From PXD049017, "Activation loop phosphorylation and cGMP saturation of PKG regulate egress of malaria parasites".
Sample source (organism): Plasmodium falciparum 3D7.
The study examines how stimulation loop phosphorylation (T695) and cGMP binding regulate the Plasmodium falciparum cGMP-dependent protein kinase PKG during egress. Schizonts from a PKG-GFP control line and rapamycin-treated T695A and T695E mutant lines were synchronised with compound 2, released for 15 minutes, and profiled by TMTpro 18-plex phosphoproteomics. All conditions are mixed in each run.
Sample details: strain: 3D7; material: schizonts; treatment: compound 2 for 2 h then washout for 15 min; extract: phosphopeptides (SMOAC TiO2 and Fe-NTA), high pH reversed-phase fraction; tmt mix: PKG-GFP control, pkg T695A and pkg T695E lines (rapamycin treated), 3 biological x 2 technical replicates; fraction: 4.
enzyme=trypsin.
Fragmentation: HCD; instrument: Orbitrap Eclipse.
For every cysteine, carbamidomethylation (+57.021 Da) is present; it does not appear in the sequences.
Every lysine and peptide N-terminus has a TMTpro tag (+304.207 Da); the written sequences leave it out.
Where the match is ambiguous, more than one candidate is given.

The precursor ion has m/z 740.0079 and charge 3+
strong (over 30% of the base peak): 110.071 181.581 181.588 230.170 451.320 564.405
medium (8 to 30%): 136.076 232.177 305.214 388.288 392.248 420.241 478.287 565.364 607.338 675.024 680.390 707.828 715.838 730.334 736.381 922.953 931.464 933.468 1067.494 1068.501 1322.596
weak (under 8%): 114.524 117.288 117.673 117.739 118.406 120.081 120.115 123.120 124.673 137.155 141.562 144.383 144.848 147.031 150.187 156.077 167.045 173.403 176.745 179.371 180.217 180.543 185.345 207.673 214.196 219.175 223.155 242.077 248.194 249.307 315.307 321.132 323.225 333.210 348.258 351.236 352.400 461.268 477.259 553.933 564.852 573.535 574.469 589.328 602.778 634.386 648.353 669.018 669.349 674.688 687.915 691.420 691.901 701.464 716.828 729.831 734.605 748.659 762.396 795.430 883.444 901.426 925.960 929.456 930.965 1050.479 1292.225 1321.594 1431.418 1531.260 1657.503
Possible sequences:
1) SSQEFS[Phospho]DAS[Phospho]NHIK, probability 99%
PTMs: phosphorylation on S6 and phosphorylation on S9
Elemental formula: C76[13C]14H144N20[15N]4O36P2
Matched intensity: 35%
Bonds covered: 7 of 12
From protein: Multidrug resistance protein 2 (PF3D7_1447900, Q8IKZ6)
Position in protein: 971-983
Observed mass: 2217.002 Da
Assignments:
y1 451.320
y2 564.405
y3 701.464
y3++ 351.236
b1 392.248
b3 607.338
b4 736.381
b5 883.444
y6-H3PO4++ 478.287
b2-H2O 461.268
b3-H2O 589.328
b7-H3PO4 1067.494
imm(H) 110.071
imm(F) 120.081
whole tag 305.214